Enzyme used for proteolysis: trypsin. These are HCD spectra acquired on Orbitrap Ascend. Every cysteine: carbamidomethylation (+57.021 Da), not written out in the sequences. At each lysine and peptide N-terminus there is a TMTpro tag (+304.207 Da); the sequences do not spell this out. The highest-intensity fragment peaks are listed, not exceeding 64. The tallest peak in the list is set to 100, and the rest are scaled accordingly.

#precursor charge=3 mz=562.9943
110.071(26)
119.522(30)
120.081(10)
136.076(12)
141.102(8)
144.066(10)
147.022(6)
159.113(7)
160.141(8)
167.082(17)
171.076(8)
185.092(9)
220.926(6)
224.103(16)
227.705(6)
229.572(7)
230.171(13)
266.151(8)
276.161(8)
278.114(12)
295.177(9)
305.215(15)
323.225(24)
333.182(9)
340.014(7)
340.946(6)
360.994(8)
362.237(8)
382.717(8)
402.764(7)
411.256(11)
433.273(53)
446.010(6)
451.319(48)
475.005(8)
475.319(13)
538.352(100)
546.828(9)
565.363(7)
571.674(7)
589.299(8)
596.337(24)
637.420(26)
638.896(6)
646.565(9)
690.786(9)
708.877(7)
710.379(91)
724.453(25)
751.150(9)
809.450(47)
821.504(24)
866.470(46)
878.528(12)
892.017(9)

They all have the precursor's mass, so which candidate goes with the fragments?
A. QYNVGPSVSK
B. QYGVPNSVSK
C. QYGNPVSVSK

A fits best.

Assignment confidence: 99%
Interpreted peaks: 538.352 (y_2), 710.379 (b_3), 433.273 (b_1), 451.319 (y_1), 809.450 (b_4), 866.470 (b_5), 637.420 (y_3), 724.453 (y_4), 596.337 (b_2), 821.504 (y_5), 167.082 (internal PS-H2O), 305.215 (whole tag), 136.076 (Imm-Y), 878.528 (y_6), 278.114 (internal YN), 411.256 (y_5 2+), 185.092 (internal PS)